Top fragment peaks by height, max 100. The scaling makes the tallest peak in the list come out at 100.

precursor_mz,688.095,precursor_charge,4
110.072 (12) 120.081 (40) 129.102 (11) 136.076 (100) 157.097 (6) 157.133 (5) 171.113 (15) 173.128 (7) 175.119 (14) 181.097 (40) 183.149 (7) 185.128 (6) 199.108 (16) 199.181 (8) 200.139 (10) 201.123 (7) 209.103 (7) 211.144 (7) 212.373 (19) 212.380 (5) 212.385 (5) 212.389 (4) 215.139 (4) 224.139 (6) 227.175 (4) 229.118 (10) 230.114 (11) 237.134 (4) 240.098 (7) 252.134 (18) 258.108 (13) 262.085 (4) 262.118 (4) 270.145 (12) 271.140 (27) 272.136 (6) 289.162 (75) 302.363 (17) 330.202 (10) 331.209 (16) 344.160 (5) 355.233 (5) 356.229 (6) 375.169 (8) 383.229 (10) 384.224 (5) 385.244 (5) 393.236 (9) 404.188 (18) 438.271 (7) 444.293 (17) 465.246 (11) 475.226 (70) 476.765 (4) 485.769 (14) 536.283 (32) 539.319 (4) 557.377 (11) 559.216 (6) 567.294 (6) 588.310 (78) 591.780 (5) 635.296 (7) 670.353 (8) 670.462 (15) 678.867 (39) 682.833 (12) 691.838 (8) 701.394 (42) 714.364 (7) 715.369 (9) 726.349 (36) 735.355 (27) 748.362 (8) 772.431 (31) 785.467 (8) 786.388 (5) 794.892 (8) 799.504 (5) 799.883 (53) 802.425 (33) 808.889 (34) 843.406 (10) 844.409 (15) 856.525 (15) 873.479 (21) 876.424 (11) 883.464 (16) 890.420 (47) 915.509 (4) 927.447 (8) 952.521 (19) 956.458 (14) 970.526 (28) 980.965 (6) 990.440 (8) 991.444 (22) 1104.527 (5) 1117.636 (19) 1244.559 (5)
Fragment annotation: y1 +R = 175.119; y2 +N = 289.162; y3 +D = 404.188; y4 +A = 475.226; y5 +I = 588.310; y6 +L = 701.394; y7 +A = 772.431; y8 +T = 873.479; y9 +P = 970.526; y9++ = 485.769; b2 +VE = 229.118; b4 +VH = 465.246; b5 +A = 536.283; b7 +PD = 748.362; b9 +AH = 956.458; b11++ +PE = 591.780; b12++ +S = 635.296; b13++ +I = 691.838; b14++ +S = 735.355; b15++ +F = 808.889; b16++ +Y = 890.420; y2-NH3 = 272.136; y9-H2O = 952.521; y9-H2O++ = 476.765; b13-H2O++ = 682.833; b14-H2O++ = 726.349; b15-H2O++ = 799.883; a2 = 201.123; internal AL-CO = 157.133; internal PT-CO = 171.113; internal PT-H2O = 181.097; internal AL = 185.128; internal PT = 199.108; internal LI-CO = 199.181; internal HA = 209.103; internal LI = 227.175; internal VH = 237.134; internal PTA-H2O = 252.134; internal PTA = 270.145; internal PTAL = 383.229; H immonium = 110.072; F immonium = 120.081; Y immonium = 136.076
Sequences that fit: {"VEVHAPDAHPESISFYPTALIADNR": "firm"}
PTMs: none
Intensity explained: 64%
Residues the ladder does not order: V1-E2, V3-H4, P6-D7, A8-H9, P10-E11
Probable co-eluting peptide: QEFNGELILGVR, charge 2, m/z 687.87; its peaks: b2 = 258.108; y3 = 331.209; y4 = 444.293; y5 = 557.377; y6 = 670.462; y7 = 799.504; y8 = 856.525; y10 = 1117.636

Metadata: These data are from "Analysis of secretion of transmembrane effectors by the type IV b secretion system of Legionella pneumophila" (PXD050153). Organism of origin: Legionella pneumophila. The peptides come from proteins digested with trypsin. Fragmentation: HCD; instrument: Q Exactive.